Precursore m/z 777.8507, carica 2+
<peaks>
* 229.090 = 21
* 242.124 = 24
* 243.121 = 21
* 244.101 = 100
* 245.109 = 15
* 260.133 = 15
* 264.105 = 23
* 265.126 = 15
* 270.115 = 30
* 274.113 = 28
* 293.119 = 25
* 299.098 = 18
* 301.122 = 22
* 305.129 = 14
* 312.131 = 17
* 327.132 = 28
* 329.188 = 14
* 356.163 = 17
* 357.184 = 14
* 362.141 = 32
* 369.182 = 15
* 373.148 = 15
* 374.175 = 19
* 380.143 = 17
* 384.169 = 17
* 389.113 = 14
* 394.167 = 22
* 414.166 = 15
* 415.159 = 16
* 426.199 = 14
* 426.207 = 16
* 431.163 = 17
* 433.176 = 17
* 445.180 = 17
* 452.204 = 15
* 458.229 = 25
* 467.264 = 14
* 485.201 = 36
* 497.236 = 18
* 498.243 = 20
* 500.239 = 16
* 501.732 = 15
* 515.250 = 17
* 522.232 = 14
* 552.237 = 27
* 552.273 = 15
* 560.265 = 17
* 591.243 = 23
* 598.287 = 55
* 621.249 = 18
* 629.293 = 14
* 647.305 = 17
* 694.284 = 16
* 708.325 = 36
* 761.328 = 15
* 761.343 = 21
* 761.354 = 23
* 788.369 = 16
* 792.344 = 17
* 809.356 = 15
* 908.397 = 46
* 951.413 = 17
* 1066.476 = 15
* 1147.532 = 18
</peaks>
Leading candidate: DGALTGTYESAVGNAE [0.90]
Modifications: none
Elemental formula: C64H99N17O28
Calculated monoisotopic mass: 1553.6845 Da
Mass error: +1.5 ppm
Intensity explained: 22%
Cleavages seen: 6 of 15
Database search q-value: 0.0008
Specificity: one end was not made by the enzyme
Labelled peaks: b7-H2O at 598.287 | b9 at 908.397 | b5 at 458.229 | int(TYE) at 394.167 | b8-H2O at 761.343 | b12-H2O at 1147.532 | b6-H2O at 497.236 | y7 at 647.305 | y6 at 560.265 | b6 at 515.250 | b11 at 1066.476 | b4 at 357.184 | y7-H2O at 629.293

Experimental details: The protein sample was treated with Asp-N for digestion. Run on timsTOF fleX MALDI-2.